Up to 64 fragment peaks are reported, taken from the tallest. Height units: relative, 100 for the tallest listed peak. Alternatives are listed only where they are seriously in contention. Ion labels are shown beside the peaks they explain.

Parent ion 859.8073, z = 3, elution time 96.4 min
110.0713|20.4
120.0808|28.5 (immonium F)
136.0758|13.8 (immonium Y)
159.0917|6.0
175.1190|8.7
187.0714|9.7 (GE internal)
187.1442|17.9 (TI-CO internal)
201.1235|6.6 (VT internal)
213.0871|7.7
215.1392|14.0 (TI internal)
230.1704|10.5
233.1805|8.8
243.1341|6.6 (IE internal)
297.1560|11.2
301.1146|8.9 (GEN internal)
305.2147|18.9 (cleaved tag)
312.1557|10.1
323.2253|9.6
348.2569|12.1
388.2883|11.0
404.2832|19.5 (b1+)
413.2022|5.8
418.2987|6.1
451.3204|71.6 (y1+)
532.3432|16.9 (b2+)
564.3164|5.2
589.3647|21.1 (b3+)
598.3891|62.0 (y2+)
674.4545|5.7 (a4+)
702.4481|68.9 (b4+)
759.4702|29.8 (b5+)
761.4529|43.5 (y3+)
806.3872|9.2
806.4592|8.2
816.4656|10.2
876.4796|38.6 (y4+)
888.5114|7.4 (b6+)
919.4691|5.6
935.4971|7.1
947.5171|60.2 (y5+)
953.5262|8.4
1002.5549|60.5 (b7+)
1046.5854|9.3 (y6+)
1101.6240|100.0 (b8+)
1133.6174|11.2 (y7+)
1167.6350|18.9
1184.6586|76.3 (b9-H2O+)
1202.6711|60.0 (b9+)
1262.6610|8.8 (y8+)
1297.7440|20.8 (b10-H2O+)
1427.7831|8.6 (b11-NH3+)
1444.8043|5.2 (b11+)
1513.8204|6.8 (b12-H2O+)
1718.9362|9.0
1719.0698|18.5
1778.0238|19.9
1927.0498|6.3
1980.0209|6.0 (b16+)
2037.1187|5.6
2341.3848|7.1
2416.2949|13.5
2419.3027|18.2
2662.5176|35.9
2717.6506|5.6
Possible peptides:
  (+304.21)-VQGLGENVTIESVADYFK(+304.21): near certain
PTMs: a TMTpro tag on the N-terminus and a TMTpro tag on K18 | Chemical formula: C104[13C]14H187N23[15N]4O36 | Calculated mass: 2576.3983 Da | Share of listed intensity explained: 73% | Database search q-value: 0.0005 | Cleavage: one end was not made by the enzyme

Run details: Biological source: Rattus norvegicus. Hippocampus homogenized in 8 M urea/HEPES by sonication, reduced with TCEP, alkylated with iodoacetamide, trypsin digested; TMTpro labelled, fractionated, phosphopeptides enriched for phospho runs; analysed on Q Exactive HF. The sample: material: hippocampus; time: aged (70 weeks old at start); tmt mix: ethanol gavage and water gavage rats; fraction: 4. Protein digestion was performed with trypsin. The instrument used was Q Exactive HF.